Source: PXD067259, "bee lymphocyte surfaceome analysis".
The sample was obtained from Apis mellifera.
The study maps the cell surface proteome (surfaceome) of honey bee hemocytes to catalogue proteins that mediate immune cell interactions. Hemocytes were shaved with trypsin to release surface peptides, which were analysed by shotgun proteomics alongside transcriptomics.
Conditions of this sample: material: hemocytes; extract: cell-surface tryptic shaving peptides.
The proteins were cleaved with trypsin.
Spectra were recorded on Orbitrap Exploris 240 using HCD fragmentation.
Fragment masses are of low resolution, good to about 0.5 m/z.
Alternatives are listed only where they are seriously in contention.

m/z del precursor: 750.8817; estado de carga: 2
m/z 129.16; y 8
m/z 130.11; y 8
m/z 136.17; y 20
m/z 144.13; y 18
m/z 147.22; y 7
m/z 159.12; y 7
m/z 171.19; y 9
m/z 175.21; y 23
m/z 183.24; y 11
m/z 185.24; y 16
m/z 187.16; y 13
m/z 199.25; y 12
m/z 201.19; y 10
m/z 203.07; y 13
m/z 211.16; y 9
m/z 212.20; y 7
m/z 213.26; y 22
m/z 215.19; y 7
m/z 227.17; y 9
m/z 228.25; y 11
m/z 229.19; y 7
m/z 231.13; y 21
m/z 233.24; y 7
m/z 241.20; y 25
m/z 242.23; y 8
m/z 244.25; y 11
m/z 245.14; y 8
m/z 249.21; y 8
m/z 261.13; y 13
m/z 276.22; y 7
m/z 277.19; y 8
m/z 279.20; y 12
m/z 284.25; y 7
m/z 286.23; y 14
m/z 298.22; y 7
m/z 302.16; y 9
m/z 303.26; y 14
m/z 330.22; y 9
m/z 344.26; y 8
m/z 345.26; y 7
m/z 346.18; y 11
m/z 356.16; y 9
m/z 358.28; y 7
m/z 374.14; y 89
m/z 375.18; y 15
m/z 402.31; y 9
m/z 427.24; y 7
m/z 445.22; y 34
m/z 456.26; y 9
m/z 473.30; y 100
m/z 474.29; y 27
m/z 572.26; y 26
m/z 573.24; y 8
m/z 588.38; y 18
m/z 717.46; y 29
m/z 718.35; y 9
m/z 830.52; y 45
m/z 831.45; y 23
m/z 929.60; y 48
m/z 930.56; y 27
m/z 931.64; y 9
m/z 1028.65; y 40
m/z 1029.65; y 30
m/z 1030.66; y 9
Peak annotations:
175.21	y1+ +R
303.26	y2+ +Q
402.31	y3+ +V
588.38	y5+ +DA
717.46	y6+ +E
830.52	y7+ +L
929.60	y8+ +V
1028.65	y9+ +V
144.13	b1+ +[+42.0106]-T
374.14	b3+ +DD
572.26	b5+ +VV
286.23	y2-NH3+
241.20	b2-H2O+
356.16	b3-H2O+
231.13	a2+
346.18	a3+
445.22	a4+
473.30	b4+ or y4+
375.18	b3+ M+1
573.24	b5+ M+1
718.35	y6+ M+1
831.45	y7+ M+1
930.56	y8+ M+1
1029.65	y9+ M+1
Proposed peptide: [+42.0106]-TDDVVVLEDAVQR
Match probability: 99%
Modified residues: acetylation on the N-terminus
Chemical formula: C63H105N17O25
Calculated monoisotopic mass: 1499.7468 Da
Mass error: +1.4 ppm
Intensity explained: 63%
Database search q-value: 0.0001
From protein: Eukaryotic translation initiation factor 3 subunit D (409550, A0A7M7GRD1)
Protein positions: 2-14
Observed mass: 1499.749 Da
Stretches of unproven order: D9-A10